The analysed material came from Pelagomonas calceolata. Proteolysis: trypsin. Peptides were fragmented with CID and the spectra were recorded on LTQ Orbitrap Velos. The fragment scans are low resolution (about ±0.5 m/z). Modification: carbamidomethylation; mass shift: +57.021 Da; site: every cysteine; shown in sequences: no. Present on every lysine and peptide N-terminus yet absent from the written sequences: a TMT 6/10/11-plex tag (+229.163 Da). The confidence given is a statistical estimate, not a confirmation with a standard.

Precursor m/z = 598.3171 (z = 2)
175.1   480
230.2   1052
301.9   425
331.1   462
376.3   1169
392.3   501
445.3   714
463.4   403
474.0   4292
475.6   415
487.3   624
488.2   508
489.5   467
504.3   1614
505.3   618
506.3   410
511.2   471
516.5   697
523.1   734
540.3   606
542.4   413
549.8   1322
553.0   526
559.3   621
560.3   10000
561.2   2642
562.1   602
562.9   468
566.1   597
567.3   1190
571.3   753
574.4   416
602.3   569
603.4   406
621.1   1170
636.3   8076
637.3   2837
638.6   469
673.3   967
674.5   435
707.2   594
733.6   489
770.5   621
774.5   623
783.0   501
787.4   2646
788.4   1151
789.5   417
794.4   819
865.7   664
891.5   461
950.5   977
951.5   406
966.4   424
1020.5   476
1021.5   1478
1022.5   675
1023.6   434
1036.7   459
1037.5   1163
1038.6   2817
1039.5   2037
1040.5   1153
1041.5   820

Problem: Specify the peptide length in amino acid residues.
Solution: A total of 8 residues.

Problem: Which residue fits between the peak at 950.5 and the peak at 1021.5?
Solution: The observed gap, 71.0, agrees with the residue mass of alanine (A), 71.0.

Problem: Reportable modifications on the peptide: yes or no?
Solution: Nope.

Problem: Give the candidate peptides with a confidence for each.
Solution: {"TNDLNYAR": "99%"}

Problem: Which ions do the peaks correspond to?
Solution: 175.1 is y1, 636.3 is y5, 376.3 is y6(2+), 331.1 is b1, 445.3 is b2, 560.3 is b3, 673.3 is b4, 787.4 is b5, 950.5 is b6, 1021.5 is b7, 561.2 is b3 iso1, 637.3 is y5 iso1, 674.5 is b4 iso1, 788.4 is b5 iso1, 951.5 is b6 iso1, 1022.5 is b7 iso1

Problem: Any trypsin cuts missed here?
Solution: Missed cleavages: none.

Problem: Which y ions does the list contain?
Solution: y1, y5 and y6.

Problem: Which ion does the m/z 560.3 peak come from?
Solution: The identity of the m/z 560.3 peak is b3: the first 3 residues (TND), charge 1+.

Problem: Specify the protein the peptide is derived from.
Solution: Sulfatase-modifying factor enzyme domain-containing protein (PECAL_1P08690, A0A8J2S4D9), residues 660 to 667.